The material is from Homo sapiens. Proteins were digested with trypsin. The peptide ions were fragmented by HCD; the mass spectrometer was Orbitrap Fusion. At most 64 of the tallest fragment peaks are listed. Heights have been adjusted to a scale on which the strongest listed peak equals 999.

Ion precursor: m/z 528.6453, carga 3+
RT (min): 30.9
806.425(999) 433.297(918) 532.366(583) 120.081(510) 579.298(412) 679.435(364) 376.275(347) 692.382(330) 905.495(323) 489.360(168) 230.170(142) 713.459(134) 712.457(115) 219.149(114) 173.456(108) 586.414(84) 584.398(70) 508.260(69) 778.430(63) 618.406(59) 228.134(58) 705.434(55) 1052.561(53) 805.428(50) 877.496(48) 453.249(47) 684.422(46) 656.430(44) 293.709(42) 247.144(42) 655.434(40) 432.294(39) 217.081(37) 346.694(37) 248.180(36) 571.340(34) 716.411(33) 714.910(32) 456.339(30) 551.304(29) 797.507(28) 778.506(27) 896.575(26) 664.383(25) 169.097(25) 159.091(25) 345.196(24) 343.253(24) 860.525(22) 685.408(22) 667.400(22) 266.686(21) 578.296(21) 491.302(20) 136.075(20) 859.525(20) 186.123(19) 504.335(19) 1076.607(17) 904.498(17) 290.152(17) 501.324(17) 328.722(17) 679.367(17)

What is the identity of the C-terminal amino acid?
Lysine, written K.

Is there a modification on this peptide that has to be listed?
Yes, the following: a TMT 6/10/11-plex tag on the N-terminus and a TMT 6/10/11-plex tag on K10.

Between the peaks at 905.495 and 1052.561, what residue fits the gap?
The residue matching the gap of 147.066 is phenylalanine (F), residue mass 147.068.

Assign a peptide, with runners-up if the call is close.
(tmt)-DYALNVFVGK(tmt) - confident

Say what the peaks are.
F immonium (120.081), Y immonium (136.075), int VF-28 (219.149), int LN (228.134), whole tag (230.170), int VF (247.144), y3^2 (266.686), b1 (345.196), y1 (376.275), y2 (433.297), b2 (508.260), y3 (532.366), a3 (551.304), b3 (579.298), a4 (664.383), y4 (679.435), b4 (692.382), a5 (778.430), y5 (778.506), b5 (806.425), a6 (877.496), b6 (905.495), b7 (1052.561)

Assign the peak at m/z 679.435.
The ion y4 gives the peak at m/z 679.435; it corresponds to the last 4 residues (FVGK), charge 1+.